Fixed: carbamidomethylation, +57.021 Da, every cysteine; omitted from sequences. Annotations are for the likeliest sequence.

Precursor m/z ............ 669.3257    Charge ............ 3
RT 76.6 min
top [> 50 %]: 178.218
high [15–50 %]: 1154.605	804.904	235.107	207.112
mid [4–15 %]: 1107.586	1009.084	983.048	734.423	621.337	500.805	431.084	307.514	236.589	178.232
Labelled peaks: 621.337 -> y4, 734.423 -> y5, 1154.605 -> y9, 804.904 -> y13++, 235.107 -> b2, 207.112 -> a2
ID: SFYPEEVSSM(+15.99)VLTK(+114.04)MK
Confidence: 85%
Calculated monoisotopic mass: 2004.9537 Da
Precursor mass error: +0.8 ppm
Explained intensity: 40%
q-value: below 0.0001
Precursor neutral mass: 2004.955 Da

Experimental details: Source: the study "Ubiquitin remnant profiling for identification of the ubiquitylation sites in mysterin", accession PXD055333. The origin of the sample is Homo sapiens. Proteolysis: trypsin. Mass spectrometer: Orbitrap Fusion Lumos. Fragmentation method: HCD.